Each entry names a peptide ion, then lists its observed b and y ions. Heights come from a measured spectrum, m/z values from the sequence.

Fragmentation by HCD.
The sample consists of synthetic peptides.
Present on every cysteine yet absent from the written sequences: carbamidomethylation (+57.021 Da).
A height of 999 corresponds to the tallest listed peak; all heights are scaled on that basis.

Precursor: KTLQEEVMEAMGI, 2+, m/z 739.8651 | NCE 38
132.102 395 y1
189.123 999 y2
230.150 42 b2
320.164 274 y3
343.234 59 b3
365.193 67 b6^2+
391.201 21 y4
414.727 63 b7^2+
471.293 86 b4
480.247 21 b8^2+
600.335 154 b5
729.378 423 b6
828.446 995 b7
959.487 551 b8
1088.529 355 b9
1159.566 267 b10

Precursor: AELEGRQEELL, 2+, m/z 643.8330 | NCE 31
132.102 146 y1
201.087 484 b2
245.186 224 y2
314.171 87 b3
443.214 80 b4
457.222 100 b8^2+
521.744 60 b9^2+
656.336 83 b6
844.452 387 y7
913.437 267 b8
973.495 449 y8
1042.480 999 b9
1086.579 308 y9
1155.564 170 b10

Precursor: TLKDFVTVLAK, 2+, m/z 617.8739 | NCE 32
147.113 381 y1
215.139 751 b2
218.150 337 y2
331.234 252 y3
430.302 87 y4
458.261 153 b4
510.808 999 y9^2+
531.350 208 y5
567.350 135 y10^2+
605.329 62 b5
630.419 138 y6
704.398 66 b6
777.487 318 y7
805.445 75 b7
892.514 854 y8
904.514 129 b8
1017.598 70 b9
1020.609 618 y9
1088.635 30 b10

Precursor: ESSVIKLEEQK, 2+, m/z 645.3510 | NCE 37
147.113 999 y1
217.082 449 b2
275.171 494 y2
304.114 225 b3
403.182 287 b4
404.214 183 y3
533.257 321 y4
580.830 137 y10^2+
646.341 832 y5
774.436 809 y6
887.520 604 y7
986.588 141 y8
1073.620 135 y9

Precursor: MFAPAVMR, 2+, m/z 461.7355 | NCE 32
175.119 124 y1
238.636 2 y4^2+
279.116 614 b2
287.163 653 y5^2+
306.159 42 y2
322.681 50 y6^2+
350.153 190 b3
405.228 87 y3
447.206 1 b4
476.265 176 y4
518.243 1 b5
573.318 999 y5
617.312 1 b6
644.355 696 y6
791.423 255 y7

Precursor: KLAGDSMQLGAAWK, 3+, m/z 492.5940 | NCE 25
147.113 70 y1
159.094 71 imm(W)
238.137 6 y4^2+
242.186 23 b2
266.648 26 y5^2+
286.656 10 b6^2+
313.223 30 b3
323.190 67 y6^2+
333.192 105 y2
352.176 28 b7^2+
387.219 21 y7^2+
404.229 109 y3
416.205 104 b8^2+
472.747 34 b9^2+
475.266 98 y4
485.272 66 b5
501.258 20 b10^2+
532.288 999 y5
572.295 546 b12^2+
572.304 546 b6
645.372 580 y6
703.344 361 b7
773.430 202 y7
831.403 445 b8
944.487 11 b9
1001.508 11 b10
1143.583 9 b12

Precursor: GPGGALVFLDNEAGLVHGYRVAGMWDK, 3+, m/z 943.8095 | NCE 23
147.113 72 y1
155.081 67 b2
212.103 51 b3
262.140 34 y2
269.124 82 b4
340.162 340 b5
448.219 33 y3
453.246 553 b6
552.314 582 b7
591.790 24 y10^2+
660.319 69 y11^2+
699.382 132 b8
709.854 30 y12^2+
794.906 64 y14^2+
812.466 75 b9
824.428 19 b17^2+
830.425 102 y15^2+
927.493 55 b10
934.471 61 b19^2+
951.968 161 y17^2+
1009.481 274 y18^2+
1066.023 318 y19^2+
1097.574 25 b22^2+
1139.557 999 y20^2+
1182.572 46 y10
1189.092 583 y21^2+
1191.605 34 b24^2+
1245.634 287 y22^2+
1281.152 60 y23^2+
1309.663 40 y24^2+
1319.631 33 y11
1338.174 104 y25^2+

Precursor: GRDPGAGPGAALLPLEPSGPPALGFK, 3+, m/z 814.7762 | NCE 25
147.113 19 y1
214.130 7 b2
294.181 14 y2
329.157 27 b3
351.203 62 y3
354.675 4 b8^2+
365.218 20 y7^2+
383.186 10 b9^2+
393.729 3 y8^2+
418.704 89 b10^2+
426.210 5 b4
437.245 29 y9^2+
454.223 385 b11^2+
464.287 21 y4
483.231 10 b5
485.771 580 y10^2+
510.765 855 b12^2+
535.324 4 y5
550.293 57 y11^2+
554.268 29 b6
567.307 967 b13^2+
606.835 10 y12^2+
611.290 26 b7
615.833 161 b14^2+
632.377 17 y6
655.361 999 y13^2+
672.375 102 b15^2+
711.903 113 y14^2+
729.429 92 y7
736.896 320 b16^2+
765.364 9 b9
785.423 12 b17^2+
786.451 70 y8
828.939 6 b18^2+
836.401 29 b10
857.450 14 b19^2+
873.483 53 y9
907.438 103 b11
945.030 3 y20^2+
970.536 867 y10
990.021 3 b22^2+
1020.522 204 b12
1046.563 7 b23^2+
1099.578 115 y11
1133.606 599 b13
1212.662 35 y12
1309.715 524 y13
1343.743 24 b15
1422.799 26 y14
1472.786 84 b16
1535.883 4 y15

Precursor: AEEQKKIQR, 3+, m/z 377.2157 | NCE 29
175.119 827 y1
201.087 117 b2
303.178 641 y2
336.729 156 y5^2+
400.759 112 y6^2+
416.262 855 y3
465.280 498 y7^2+
529.801 999 y8^2+
544.357 833 y4
672.452 454 y5

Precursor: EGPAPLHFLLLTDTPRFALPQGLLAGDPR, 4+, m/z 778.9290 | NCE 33
175.119 38 y1
187.071 6 b2
272.172 999 y2
284.124 3 b3
314.674 16 y6^2+
355.161 8 b4
371.216 5 y7^2+
387.199 6 y3
444.220 82 y4
481.758 9 b9^2+
512.283 25 y10^2+
515.257 200 y5
538.300 16 b10^2+
565.298 7 b6
594.842 8 b11^2+
628.341 165 y6
645.366 9 b12^2+
697.386 4 b19^3+
702.357 18 b7
729.737 3 b20^3+
741.425 18 y7
753.404 14 b14^2+
791.430 13 b22^3+
798.447 67 y8
804.453 10 y22^3+
804.454 10 y15^2+
849.425 16 b8
854.978 11 y16^2+
890.499 5 b25^3+
912.492 15 y17^2+
926.505 13 y9
953.515 10 b17^2+
962.509 19 b9
963.016 16 y18^2+
989.033 37 b18^2+
1019.558 10 y19^2+
1023.558 18 y10
1045.575 145 b19^2+
1075.594 20 b10
1094.102 7 b20^2+
1158.131 15 b21^2+
1186.642 81 b22^2+
1243.184 24 b23^2+
1404.752 9 b13